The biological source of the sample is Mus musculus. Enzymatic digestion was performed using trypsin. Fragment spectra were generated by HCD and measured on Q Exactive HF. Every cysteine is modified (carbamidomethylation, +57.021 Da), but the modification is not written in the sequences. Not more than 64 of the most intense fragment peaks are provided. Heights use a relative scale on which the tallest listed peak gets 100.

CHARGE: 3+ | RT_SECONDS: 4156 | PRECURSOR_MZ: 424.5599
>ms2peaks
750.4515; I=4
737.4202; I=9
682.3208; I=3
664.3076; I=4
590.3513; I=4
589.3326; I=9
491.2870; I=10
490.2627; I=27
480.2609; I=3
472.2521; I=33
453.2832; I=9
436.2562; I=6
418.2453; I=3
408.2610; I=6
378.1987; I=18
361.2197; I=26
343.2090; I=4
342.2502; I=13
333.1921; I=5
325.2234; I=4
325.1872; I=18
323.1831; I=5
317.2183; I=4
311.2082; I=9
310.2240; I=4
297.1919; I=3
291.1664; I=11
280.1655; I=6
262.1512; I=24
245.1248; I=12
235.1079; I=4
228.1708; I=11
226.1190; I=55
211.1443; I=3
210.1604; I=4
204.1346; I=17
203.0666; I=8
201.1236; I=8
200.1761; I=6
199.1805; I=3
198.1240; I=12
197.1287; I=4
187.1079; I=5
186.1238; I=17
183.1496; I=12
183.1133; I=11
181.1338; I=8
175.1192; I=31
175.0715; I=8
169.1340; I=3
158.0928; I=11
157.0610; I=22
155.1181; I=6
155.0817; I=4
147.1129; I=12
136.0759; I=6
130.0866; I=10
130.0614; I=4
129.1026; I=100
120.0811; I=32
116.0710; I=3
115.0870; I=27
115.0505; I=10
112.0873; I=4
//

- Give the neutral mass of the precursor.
  Using (m/z − 1.00728) × 3, the mass is 1270.658 Da.

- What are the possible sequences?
  SDFGKFVLSSGK
ID confidence: 0.99

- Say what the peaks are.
  imm F at 120.0811, y1-H2O at 129.1026, y1-NH3 at 130.0866, y1 at 147.1129, a2 at 175.0715, y2-H2O at 186.1238, y2-NH3 at 187.1079, b2 at 203.0666, y2 at 204.1346, y3 at 291.1664, y4 at 378.1987, y5 at 491.2870, y6 at 590.3513, b6-H2O at 664.3076, b6 at 682.3208, y7 at 737.4202